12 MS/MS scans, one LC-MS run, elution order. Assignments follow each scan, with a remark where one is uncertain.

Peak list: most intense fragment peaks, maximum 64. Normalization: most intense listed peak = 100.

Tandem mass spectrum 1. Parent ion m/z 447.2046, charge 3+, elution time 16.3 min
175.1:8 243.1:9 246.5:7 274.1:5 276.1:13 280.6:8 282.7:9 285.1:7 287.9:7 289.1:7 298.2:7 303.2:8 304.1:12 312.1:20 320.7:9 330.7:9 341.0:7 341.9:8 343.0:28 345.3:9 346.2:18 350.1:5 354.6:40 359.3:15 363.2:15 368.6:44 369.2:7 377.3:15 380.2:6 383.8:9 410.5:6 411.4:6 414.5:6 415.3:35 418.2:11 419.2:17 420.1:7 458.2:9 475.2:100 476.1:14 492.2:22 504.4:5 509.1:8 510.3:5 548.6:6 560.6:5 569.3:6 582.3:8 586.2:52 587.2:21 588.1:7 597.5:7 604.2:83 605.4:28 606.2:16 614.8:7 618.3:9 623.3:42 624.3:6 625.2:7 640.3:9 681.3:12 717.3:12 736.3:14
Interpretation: unknown
Measured neutral mass: 1338.592 Da

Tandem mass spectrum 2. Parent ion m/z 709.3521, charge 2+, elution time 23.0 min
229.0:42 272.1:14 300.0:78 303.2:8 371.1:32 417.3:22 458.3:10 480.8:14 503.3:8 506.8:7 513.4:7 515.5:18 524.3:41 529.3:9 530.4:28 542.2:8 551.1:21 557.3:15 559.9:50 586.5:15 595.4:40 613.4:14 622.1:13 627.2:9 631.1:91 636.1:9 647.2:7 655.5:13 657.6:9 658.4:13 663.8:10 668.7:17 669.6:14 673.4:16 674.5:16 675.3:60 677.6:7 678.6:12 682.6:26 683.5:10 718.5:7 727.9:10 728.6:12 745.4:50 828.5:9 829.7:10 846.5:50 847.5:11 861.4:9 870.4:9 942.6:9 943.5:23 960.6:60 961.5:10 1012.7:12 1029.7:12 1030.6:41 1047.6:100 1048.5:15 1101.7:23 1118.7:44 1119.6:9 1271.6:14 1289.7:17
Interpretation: (+27.99)-EAAASNTNTLNRK - 90%
Modified residues: formylation on the N-terminus; Precursor mass error: -4.3 ppm; Explained intensity: 68%; Measured neutral mass: 1416.690 Da; Order taken from the database: N8-T9
Annotated peaks: b2 (229.0); a3 (272.1); b3 (300.0); y2 (303.2); b4 (371.1); y3 (417.3); b5 (458.3); y8++ (480.8); y4-NH3 (513.4); y9++ (524.3); y4 (530.4); y10++ (559.9); y11++ (595.4); y5-H2O (613.4); y12++ (631.1); b7 (673.4); y6 (745.4); y7-H2O (828.5); y7 (846.5); y7 iso1 (847.5); b9-H2O (870.4); y8-H2O (942.6); y8-NH3 (943.5); y8 (960.6); y8 iso1 (961.5); y9-NH3 (1030.6); y9 (1047.6); y9 iso1 (1048.5); y10 (1118.7); y10 iso1 (1119.6); b12 (1271.6)

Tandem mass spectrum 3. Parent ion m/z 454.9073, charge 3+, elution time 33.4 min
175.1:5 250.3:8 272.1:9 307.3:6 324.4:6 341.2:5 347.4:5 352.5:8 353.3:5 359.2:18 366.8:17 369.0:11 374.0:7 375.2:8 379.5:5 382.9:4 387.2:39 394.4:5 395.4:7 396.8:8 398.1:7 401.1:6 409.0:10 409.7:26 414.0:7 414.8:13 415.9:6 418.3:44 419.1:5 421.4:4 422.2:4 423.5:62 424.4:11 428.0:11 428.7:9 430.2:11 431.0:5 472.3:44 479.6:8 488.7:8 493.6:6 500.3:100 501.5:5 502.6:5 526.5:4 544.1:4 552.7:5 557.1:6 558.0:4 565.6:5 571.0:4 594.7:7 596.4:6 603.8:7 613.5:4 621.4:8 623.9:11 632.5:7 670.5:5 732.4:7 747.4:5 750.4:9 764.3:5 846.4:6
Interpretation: not identified
Measured neutral mass: 1361.700 Da

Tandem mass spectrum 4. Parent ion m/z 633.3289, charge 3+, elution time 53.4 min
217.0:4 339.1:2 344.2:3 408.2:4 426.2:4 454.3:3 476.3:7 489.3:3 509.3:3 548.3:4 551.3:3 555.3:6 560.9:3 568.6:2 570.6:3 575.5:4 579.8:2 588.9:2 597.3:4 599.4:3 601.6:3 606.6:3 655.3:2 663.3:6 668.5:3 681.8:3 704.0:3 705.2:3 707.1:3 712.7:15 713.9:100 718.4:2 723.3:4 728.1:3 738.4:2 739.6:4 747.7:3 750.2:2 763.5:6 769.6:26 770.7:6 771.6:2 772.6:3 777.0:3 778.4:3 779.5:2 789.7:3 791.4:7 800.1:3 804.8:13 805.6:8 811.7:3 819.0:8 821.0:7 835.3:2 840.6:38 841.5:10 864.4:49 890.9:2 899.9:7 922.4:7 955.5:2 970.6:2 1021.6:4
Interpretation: VASS(+27.99)VPVENFTIHGGLSR - 80%; alternatively VAS(+27.99)SVPVENFTIHGGLSR - 10%
Measured neutral mass: 1896.965 Da
Annotated peaks for the first candidate: b5-H2O (454.3); y5 (489.3); b7 (668.5); y13++ (713.9); y14++ (763.5); a8 (769.6); y15++ (821.0); y8 (840.6); y8 iso1 (841.5); y16++ (864.4)

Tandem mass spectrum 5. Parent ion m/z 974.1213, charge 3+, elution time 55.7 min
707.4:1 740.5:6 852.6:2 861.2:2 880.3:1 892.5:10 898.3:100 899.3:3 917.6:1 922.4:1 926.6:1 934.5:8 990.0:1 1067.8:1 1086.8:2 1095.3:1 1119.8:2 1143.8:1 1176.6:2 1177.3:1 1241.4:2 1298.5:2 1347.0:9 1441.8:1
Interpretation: DIPNENELQFQIKEC(+47.98)HLNADTVSSK - 35%
Measured neutral mass: 2919.342 Da
Annotated peaks: y13++ (740.5); y23-H2O+++ or y23-NH3+++ (892.5); y23+++ (898.3); y19++ (1119.8); y20++ (1176.6); y21++ (1241.4); y23++ (1347.0)

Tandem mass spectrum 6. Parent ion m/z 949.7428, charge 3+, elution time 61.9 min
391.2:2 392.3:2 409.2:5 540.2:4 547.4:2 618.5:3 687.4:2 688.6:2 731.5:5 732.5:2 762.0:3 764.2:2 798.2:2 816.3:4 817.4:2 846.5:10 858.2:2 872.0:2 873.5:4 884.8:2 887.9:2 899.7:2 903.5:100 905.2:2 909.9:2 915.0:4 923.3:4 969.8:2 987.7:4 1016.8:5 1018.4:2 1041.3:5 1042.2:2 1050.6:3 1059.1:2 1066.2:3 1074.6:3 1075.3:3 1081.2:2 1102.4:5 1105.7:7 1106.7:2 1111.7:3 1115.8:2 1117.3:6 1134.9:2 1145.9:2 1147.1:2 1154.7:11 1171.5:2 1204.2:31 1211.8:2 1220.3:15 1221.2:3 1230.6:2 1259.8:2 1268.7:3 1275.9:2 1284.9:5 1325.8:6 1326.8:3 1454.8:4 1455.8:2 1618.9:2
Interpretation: (+27.99)-NHEMFEGNDKYEGYC(+57.02)VDLASEIAK - 90%
Modified residues: formylation on the N-terminus and carbamidomethylation on C15; Precursor mass error: -3.4 ppm; Explained intensity: 34%; Measured neutral mass: 2846.207 Da; Order taken from the database: N1-H2, G7-D9, C15-V16, S20-K24
Annotated peaks: b3 (409.2); b4 (540.2); y5 (547.4); y6 (618.5); b5 (687.4); y7 (731.5); y7 iso1 (732.5); b6 (816.3); b6 iso1 (817.4); y8 (846.5); y18++ (1016.8); y19++ (1081.2); b9 (1102.4); y10 (1105.7); y10 iso1 (1106.7); b18++ (1115.8); y20++ (1154.7); y21++ (1220.3); b10 (1230.6); y11 (1268.7); y22++ (1284.9); y12 (1325.8); y12 iso1 (1326.8); y13 (1454.8); y13 iso1 (1455.8)

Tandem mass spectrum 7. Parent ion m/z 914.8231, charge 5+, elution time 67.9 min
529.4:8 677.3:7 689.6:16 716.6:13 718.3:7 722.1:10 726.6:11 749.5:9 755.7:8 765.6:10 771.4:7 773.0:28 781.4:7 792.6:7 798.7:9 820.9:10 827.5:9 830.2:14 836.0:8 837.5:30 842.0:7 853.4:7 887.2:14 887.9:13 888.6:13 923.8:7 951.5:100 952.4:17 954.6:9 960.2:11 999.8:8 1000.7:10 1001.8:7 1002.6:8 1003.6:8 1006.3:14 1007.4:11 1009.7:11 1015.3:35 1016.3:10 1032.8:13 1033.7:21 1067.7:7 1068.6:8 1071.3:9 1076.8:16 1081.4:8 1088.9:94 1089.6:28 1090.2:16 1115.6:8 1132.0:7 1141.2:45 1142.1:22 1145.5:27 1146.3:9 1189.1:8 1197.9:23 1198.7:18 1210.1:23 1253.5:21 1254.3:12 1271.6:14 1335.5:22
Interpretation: KPQSYEDHIESQSEDQYSELFQVQEITTDDIDLEPEKR with an M+1 precursor - 50%; alternatively KPQSYEDHIESQSEDQYSELFQ(+0.98)VQEITTDDIDLEPEKR - 10%; alternatively KPQ(+0.98)SYEDHIESQSEDQYSELFQVQEITTDDIDLEPEKR - 10%; alternatively KPQSYEDHIESQ(+0.98)SEDQYSELFQVQEITTDDIDLEPEKR - 5%
Measured neutral mass: 4569.079 Da (M+1 peak)
Annotated peaks for the first candidate: y4 (529.4); b12++ (722.1); b13++ (765.6); y6 (771.4); y13++ (773.0); y21+++ (836.0); y14++ (837.5); b16++ (951.5); y8 (999.8); y17++ (1015.3); b18++ (1076.8); b9-NH3 (1081.4); y18++ (1088.9); b19-H2O++ (1132.0); b19++ (1141.2); y19++ (1145.5); b20++ (1197.9); y21++ (1253.5); b22++ (1335.5)

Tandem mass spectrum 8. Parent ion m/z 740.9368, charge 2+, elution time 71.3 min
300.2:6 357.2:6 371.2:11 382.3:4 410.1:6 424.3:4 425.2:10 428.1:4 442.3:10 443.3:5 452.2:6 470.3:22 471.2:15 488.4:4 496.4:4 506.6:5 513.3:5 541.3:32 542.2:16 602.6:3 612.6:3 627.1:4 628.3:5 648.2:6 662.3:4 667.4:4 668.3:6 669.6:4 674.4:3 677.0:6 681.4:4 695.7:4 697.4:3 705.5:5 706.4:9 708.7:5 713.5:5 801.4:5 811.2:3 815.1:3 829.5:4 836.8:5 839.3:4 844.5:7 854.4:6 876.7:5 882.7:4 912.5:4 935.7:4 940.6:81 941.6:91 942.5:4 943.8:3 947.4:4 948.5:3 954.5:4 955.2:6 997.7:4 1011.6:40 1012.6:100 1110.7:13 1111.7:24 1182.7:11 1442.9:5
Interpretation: ADIAVAPLTIT(+27.99)LVR - 70%; alternatively ADIAVAPLT(+27.99)ITLVR - 15%
Measured neutral mass: 1479.859 Da
Annotated peaks for the first candidate: b3 (300.2); b4 (371.2); a5 (442.3); b5-H2O (452.2); b5 (470.3); a6 (513.3); b6 (541.3); y13++ (705.5); y6-NH3 (713.5); y8 (940.6); y9 (1011.6); y10 (1110.7)

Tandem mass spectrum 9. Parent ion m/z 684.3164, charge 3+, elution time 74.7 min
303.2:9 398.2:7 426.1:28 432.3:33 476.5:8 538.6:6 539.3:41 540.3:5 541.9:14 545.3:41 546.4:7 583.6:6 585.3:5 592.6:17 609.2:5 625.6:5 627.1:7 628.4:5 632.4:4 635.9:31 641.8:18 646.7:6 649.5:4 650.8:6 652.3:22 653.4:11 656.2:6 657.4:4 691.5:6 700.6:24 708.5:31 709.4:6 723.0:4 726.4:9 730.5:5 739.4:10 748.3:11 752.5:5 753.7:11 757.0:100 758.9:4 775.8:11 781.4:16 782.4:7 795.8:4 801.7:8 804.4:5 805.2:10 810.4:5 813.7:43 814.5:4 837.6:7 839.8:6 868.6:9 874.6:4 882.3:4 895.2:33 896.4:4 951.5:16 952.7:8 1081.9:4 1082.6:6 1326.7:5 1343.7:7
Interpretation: (+27.99)-YAYLLESTMNEYIEQR - 85%
Modified residues: formylation on the N-terminus; Precursor mass error: -3.9 ppm; Explained intensity: 74%; Measured neutral mass: 2049.927 Da; Order taken from the database: Y1-A2, T8-M9, Q15-R16
Annotated peaks: y2 (303.2); a3 (398.2); b3 (426.1); y3 (432.3); b4 (539.3); b4 iso1 (540.3); y8++ or b9-H2O++ (541.9); y4 (545.3); y4 iso1 (546.4); y9++ (592.6); y10++ (635.9); b5 (652.3); b5 iso1 (653.4); y11++ (700.6); y5 (708.5); y5 iso1 (709.4); y12-NH3++ or y12-H2O++ (748.3); b12++ (753.7); y12++ (757.0); b6 (781.4); b6 iso1 (782.4); b13++ (810.4); y13++ (813.7); y6 (837.6); b7 (868.6); y14++ (895.2); y7 (951.5); y7 iso1 (952.7); b11 (1343.7)

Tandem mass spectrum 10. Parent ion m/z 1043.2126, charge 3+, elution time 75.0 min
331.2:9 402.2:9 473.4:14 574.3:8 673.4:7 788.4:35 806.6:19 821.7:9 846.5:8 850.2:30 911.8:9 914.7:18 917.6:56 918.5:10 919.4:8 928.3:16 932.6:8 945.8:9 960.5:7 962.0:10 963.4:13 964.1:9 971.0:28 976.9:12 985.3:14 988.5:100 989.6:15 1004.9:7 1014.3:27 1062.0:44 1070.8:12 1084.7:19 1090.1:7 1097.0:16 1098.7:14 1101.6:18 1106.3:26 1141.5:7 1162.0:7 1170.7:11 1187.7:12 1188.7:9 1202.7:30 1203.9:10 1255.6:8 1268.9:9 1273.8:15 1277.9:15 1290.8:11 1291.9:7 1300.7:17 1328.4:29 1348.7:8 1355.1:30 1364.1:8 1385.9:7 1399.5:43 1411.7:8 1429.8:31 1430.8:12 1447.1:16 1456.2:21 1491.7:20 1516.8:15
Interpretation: LSNVSS(+27.99)SGSINLLESPQLATLAEDVTAALAK - 15%; alternatively LS(+27.99)NVSSSGSINLLESPQLATLAEDVTAALAK - 15%; alternatively LSNVS(+27.99)SSGSINLLESPQLATLAEDVTAALAK - 15%; alternatively LSNVSSS(+27.99)GSINLLESPQLATLAEDVTAALAK - 15%
Measured neutral mass: 3126.616 Da
Annotated peaks for the first candidate: y3 (331.2); y4 (402.2); y5 (473.4); y6 (574.3); y7 (673.4); y8 (788.4); y16++ (806.6); y17++ (850.2); y18++ (914.7); y9 (917.6); y9 iso1 (918.5); b18++ (928.3); b10 (960.5); b19++ (963.4); y19++ (971.0); y10 (988.5); y10 iso1 (989.6); b20++ (1014.3); b21++ (1070.8); y21++ or y11-NH3 (1084.7); y11 (1101.6); b22++ (1106.3); y22++ (1141.5); b23++ or b12-NH3 (1170.7); b12 (1187.7); b12 iso1 (1188.7); y12 (1202.7); y13-H2O (1255.6); b25-H2O++ (1268.9); y13 (1273.8); b25++ (1277.9); b13 (1300.7); b26++ (1328.4); y27-H2O++ (1348.7); b27++ (1364.1); b28++ (1399.5); b14-H2O (1411.7); b14 (1429.8); b14 iso1 (1430.8); b30++ (1491.7); b15 (1516.8)

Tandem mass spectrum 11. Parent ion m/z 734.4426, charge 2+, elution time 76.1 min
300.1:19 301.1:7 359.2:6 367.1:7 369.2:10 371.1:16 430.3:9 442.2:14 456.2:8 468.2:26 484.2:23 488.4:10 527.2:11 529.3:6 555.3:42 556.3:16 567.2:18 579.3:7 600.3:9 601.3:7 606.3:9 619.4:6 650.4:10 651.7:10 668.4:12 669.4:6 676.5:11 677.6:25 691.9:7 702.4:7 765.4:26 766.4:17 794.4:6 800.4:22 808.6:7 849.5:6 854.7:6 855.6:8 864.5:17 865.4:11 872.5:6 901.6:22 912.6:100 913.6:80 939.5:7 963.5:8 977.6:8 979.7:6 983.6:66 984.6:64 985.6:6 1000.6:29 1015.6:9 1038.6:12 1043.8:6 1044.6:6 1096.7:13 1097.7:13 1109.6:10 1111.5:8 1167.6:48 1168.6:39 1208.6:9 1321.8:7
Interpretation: (+27.99)-IVQVVTAEAVAVLK - 80%
Measured neutral mass: 1466.871 Da
Annotated peaks: y3 (359.2); b3 (369.2); y4 (430.3); b4 (468.2); y5 (529.3); b5 (567.2); y6 (600.3); b6-H2O (650.4); b6 (668.4); b6 iso1 (669.4); y8 (800.4); y9 (901.6); b9 (939.5); y10 (1000.6); b10 (1038.6); b11 (1109.6); b12 (1208.6); b13 (1321.8)

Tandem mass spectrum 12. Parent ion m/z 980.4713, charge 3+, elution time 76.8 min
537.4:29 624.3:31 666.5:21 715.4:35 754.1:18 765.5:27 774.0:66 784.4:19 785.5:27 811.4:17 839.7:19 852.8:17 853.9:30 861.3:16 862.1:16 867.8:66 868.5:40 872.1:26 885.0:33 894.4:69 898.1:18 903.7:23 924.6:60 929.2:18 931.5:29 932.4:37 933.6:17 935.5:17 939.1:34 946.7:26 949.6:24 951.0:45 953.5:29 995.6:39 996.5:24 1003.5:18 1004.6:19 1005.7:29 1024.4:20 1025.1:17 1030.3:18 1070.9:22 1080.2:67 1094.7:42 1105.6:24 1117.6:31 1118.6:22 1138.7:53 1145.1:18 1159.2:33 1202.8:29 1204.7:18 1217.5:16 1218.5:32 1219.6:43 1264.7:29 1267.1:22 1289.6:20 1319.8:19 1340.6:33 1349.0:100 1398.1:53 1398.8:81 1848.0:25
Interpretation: LTPHIDNLEVANSFAVTNAFC(+57.02)SQFSR with an M+1 precursor - 80%
Measured neutral mass: 2938.392 Da (M+1 peak)
Annotated peaks: y4 (537.4); y5 (624.3); y6 (784.4); y14++ (811.4); b16++ (861.3); y15++ (868.5); y7 (931.5); y17++ (953.5); b19-H2O++ (995.6); b19++ (1004.6); y10 (1217.5); a12 (1289.6)

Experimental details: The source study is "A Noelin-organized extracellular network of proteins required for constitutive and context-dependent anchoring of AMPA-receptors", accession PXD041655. Species in the dataset: Mus musculus and Rattus norvegicus. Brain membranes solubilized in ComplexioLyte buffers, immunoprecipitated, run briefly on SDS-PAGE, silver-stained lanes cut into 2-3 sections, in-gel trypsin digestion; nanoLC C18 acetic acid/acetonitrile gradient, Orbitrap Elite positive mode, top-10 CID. Protease used: trypsin. Fragmented using CID. The fragment scans are low resolution (about ±0.5 m/z).